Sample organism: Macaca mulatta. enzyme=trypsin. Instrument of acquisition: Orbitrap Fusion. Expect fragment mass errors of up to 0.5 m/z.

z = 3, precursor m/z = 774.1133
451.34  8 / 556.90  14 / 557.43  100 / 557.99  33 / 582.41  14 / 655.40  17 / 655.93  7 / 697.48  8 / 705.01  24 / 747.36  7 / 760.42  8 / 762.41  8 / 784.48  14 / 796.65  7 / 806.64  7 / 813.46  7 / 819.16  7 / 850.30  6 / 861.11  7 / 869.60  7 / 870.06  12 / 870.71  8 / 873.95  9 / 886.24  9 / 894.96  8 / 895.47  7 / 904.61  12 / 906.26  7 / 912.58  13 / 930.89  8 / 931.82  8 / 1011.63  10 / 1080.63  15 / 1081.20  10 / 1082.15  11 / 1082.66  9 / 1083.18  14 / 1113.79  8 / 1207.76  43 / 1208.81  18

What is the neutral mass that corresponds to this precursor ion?
2319.318 Da, the result of (m/z minus 1.00728) times 3.

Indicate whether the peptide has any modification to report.
Yes, modified as follows: a TMTpro tag on the N-terminus, a TMTpro tag on K1 and a TMTpro tag on K12.

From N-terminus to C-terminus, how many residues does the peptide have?
The peptide has 12 residues.

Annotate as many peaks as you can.
- y1, 451.34
- y2, 582.41
- y3, 697.48
- y4, 784.48
- y5, 912.58
- y6, 1011.63
- y8, 1207.76
- b4, 1113.79
- b4^2, 557.43
- b6^2, 655.40
- b7^2, 705.01
- b10^2, 870.06
- y5-NH3, 895.47
- b10-H2O^2, 861.11
- y8+i, 1208.81

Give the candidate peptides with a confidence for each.
(+304.21)-K(+304.21)FNDPVVQSDMK(+304.21) [secure, 99%]

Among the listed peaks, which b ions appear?
b4, b6, b7 and b10.

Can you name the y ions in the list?
y1, y2, y3, y4, y5, y6 and y8.

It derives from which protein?
Heat shock 70 kDa protein 1-like (HSPA1L, F7CZ86), residues 79 to 90 (other genes whose proteins hold it: 2).